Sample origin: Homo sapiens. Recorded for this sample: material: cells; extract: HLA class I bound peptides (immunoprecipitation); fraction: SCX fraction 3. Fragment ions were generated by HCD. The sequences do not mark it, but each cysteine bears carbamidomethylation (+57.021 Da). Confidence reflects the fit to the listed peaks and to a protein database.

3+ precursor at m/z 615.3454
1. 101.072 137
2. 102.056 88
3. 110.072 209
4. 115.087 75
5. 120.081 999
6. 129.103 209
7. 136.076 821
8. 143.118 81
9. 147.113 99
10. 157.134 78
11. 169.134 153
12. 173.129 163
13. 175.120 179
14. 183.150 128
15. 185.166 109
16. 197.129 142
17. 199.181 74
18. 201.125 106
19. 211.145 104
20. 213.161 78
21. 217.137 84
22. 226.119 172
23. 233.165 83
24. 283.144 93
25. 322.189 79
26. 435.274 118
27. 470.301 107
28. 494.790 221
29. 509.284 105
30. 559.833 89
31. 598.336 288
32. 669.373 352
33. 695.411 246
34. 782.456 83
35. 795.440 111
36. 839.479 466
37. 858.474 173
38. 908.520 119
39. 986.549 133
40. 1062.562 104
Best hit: KVIEPQYFGLAYLFR, high, 99%
Modifications: none
Formula: C91H134N20O21
Precursor mass error: +6.0 ppm
Explained intensity: 67%
Protein: Leucine-rich PPR motif-containing protein, mitochondrial (LRPPRC, P42704)
Protein positions: 1209-1223
Organism: Homo sapiens
Neutral mass: 1843.014 Da
Interpreted peaks: {"immonium Q": 101.072, "immonium E": 102.056, "immonium F": 120.081, "immonium Y": 136.076, "y1": 175.120, "internal-VI-CO": 185.166, "b2-NH3": 211.145, "internal-VI": 213.161, "internal-PQ": 226.119, "y2": 322.189, "y3": 435.274, "b4": 470.301, "y4": 598.336, "y5": 669.373, "b6": 695.411, "y6": 782.456, "y7": 839.479, "b7": 858.474, "y8": 986.549, "b9": 1062.562}